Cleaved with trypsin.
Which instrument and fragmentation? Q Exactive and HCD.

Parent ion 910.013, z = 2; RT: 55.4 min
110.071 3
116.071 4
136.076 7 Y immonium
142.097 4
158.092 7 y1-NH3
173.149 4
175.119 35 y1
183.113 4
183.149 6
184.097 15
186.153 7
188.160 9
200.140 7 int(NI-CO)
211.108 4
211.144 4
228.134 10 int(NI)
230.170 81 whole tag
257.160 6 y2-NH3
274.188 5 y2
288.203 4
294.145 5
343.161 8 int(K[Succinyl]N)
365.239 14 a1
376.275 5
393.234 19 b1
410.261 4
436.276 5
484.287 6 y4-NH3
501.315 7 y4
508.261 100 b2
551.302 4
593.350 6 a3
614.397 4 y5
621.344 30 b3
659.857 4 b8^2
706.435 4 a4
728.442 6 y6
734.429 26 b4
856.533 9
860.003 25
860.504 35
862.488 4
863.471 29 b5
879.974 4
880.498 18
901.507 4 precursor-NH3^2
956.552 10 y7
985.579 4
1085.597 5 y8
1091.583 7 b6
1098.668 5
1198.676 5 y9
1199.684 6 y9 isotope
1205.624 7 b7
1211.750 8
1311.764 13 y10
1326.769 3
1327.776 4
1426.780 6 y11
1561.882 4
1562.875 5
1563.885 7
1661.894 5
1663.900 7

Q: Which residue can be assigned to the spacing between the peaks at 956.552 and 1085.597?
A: Between the peaks lies a gap of 129.045, matching glutamate (E), for which the residue mass is 129.043.

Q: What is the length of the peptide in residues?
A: It contains 12 residues.

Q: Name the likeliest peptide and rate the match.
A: [TMT6plex]-YDLLEK[Succinyl]NINIVR - 90%

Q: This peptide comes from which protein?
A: Aconitate hydratase, mitochondrial (Aco2, Q99KI0), residues 45 to 56.